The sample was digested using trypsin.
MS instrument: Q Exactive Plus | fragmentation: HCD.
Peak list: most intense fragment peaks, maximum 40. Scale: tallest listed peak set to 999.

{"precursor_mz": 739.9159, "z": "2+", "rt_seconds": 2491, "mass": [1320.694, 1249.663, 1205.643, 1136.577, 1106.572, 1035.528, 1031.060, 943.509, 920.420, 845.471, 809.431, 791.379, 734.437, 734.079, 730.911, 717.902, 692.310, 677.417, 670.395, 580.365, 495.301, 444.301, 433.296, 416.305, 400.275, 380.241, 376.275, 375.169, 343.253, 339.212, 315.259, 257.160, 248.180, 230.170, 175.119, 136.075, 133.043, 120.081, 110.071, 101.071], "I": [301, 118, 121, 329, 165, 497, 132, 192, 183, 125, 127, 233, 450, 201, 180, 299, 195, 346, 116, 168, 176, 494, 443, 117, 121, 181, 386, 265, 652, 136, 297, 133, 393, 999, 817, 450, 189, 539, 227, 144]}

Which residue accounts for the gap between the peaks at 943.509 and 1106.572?
The separation is 163.063, consistent with tyrosine (Y) at residue mass 163.063.

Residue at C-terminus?
R = arginine.

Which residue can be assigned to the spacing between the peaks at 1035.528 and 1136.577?
A gap of 101.049 fits threonine (T), residue mass 101.048.

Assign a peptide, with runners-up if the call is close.
[TMT6plex]-LTPEC[Carbamidomethyl]LYVVR, high, 99%

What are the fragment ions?
175.119 is y1, 809.431 is y6, 1035.528 is y8, 1136.577 is y9, 343.253 is b1, 444.301 is b2, 670.395 is b4, 943.509 is b6, 1106.572 is b7, 1205.643 is b8, 257.160 is y2-NH3, 315.259 is a1, 416.305 is a2, 730.911 is p-H2O++, 133.043 is immonium C(cam), 136.075 is immonium Y, 230.170 is tag ion

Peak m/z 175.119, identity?
m/z 175.119 is due to y1, that is, the last residue (R), charge 1+.

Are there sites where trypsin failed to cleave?
None present.